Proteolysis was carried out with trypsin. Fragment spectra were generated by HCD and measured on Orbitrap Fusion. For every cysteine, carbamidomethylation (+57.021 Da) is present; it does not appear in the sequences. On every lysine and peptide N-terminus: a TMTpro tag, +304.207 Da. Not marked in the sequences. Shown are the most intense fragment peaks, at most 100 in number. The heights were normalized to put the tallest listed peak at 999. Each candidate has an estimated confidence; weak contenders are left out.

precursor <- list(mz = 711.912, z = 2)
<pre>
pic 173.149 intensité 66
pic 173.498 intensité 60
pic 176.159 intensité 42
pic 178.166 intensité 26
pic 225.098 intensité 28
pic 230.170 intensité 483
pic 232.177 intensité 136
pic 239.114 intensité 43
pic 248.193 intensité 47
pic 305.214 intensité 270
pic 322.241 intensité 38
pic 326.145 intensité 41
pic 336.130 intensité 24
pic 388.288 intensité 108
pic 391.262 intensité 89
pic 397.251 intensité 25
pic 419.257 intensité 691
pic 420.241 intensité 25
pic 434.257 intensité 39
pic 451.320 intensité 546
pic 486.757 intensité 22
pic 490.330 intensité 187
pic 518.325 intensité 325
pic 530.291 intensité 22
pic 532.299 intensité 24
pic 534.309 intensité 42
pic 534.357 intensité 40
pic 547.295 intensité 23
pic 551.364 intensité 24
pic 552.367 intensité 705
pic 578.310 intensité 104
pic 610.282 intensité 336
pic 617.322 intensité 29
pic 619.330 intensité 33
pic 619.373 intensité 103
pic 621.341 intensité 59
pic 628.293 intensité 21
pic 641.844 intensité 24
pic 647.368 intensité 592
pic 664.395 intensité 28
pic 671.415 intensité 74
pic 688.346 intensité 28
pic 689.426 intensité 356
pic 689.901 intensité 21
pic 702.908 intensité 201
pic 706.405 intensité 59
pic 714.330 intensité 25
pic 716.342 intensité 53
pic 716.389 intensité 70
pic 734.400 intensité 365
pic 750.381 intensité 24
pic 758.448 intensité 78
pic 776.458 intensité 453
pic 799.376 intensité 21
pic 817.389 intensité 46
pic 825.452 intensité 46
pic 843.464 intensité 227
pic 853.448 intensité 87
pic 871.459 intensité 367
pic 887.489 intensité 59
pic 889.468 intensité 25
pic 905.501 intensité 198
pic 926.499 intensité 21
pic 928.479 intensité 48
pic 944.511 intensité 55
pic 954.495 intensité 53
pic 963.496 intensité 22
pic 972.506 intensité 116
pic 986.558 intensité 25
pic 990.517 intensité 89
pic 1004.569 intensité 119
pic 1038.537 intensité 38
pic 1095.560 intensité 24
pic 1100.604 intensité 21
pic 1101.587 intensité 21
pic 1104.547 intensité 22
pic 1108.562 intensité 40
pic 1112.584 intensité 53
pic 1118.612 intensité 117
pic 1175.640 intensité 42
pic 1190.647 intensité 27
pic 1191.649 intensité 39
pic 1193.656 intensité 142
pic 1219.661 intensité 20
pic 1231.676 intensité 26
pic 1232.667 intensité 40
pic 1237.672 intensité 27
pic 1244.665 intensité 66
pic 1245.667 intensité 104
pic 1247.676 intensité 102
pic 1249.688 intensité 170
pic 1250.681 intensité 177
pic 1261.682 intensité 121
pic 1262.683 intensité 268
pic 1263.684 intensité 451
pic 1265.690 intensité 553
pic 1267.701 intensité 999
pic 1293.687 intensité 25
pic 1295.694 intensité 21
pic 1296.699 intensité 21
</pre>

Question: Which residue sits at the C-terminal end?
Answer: K, that is, lysine.

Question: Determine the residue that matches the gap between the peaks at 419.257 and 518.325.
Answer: The difference is 99.068, which corresponds to valine (V), residue mass 99.068.

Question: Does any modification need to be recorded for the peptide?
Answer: No, there is none to report.

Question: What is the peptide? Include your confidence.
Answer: NVESHTK
Estimated confidence: almost certain, 99%
Could also be: none in contention

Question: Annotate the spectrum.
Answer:
y1+	451.320
y2+	552.367
y3+	689.426
y4+	776.458
y5+	905.501
y6+	1004.569
b1+	419.257
b2+	518.325
b3+	647.368
b4+	734.400
b5+	871.459
b6+	972.506
b6++	486.757
y2-H2O+	534.357
y3-H2O+	671.415
y4-H2O+	758.448
y5-H2O+	887.489
y6-H2O+	986.558
b4-H2O+	716.389
b5-H2O+	853.448
b6-H2O+	954.495
a1+	391.262
a2+	490.330
a3+	619.373
a4+	706.405
a5+	843.464
a6+	944.511
p-H2O++	702.908
int. SH	225.098
int. HT	239.114
int. SHT	326.145
whole tag	305.214